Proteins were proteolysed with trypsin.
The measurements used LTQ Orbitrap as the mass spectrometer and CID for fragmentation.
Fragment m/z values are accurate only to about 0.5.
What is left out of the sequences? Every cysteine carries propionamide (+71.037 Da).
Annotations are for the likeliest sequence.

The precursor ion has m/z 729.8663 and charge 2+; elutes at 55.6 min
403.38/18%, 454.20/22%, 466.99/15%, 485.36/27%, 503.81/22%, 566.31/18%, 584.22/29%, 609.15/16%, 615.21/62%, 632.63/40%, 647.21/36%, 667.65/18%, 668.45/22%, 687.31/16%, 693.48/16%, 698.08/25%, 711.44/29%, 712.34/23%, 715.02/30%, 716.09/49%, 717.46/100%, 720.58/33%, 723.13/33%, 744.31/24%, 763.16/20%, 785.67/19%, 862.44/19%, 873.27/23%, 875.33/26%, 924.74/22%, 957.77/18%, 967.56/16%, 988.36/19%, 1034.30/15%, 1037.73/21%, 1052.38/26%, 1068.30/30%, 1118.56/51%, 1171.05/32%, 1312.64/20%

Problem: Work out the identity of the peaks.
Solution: y6 (615.21), y7 +E (744.31), y8 +M (875.33), y11 +GSV (1118.56), y12²⁺ +V (609.15), b6 (485.36), b7 +V (584.22), b14 (1312.64), b7-H2O (566.31), a8 (687.31), prec-H2O²⁺ (720.58)

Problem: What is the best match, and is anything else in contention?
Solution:
  GALVGSVMENEPAGK	secure

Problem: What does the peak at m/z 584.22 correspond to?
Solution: The signal at m/z 584.22 corresponds to b7, namely the first 7 residues (GALVGSV), charge 1+.